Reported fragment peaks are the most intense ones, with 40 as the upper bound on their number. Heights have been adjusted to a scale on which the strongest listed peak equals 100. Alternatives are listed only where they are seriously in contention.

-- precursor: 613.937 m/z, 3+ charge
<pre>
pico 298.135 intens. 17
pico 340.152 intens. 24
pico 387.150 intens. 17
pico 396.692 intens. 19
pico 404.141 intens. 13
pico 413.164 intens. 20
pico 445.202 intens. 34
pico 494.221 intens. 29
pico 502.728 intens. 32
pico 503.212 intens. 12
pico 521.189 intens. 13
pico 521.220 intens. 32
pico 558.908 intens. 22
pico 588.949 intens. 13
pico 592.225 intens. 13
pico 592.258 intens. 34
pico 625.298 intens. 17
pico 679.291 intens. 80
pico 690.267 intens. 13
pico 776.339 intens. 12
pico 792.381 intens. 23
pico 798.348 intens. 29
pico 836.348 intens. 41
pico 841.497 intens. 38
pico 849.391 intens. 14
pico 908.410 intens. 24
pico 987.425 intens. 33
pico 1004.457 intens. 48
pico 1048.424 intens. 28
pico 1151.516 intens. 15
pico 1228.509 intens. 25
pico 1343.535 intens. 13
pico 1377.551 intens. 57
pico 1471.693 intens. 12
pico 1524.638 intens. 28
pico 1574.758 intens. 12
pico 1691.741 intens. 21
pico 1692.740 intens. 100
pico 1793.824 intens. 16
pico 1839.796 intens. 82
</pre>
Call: FPAEDEFPDLSAHNNH (prob. 0.99)
PTMs: none
Formula: C81H110N22O28
Calculated monoisotopic mass: 1838.7860 Da
Matched intensity: 67%
Bond coverage: 10 of 15
Protein's organism: Homo sapiens
Neutral mass: 1838.789 Da
Specificity: one end was not made by the enzyme
Order not shown by the fragments: D5-E6, P8-D9, H13-H16
Labelled peaks: 340.152: y6 2+ | 396.692: y7 2+ | 413.164: int PAED | 445.202: b4 | 494.221: y9-NH3 2+ | 502.728: y9 2+ | 503.212: y4-H2O | 521.189: int EDEF | 521.220: y4 | 592.258: y5 | 679.291: y6 | 792.381: y7 | 798.348: y14 2+ | 836.348: b7 | 987.425: y9-NH3 | 1004.457: y9 | 1048.424: b9 | 1151.516: y10 | 1524.638: y13 | 1692.740: y15 | 1839.796: precursor

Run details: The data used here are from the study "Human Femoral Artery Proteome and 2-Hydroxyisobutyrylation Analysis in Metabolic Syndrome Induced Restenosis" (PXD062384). The sample under study is from Homo sapiens. Proteins were digested with trypsin. Tandem mass spectra were obtained on timsTOF Pro. The peak lists were processed by MaxQuant, which moves fragments of known charge to their 1+ m/z.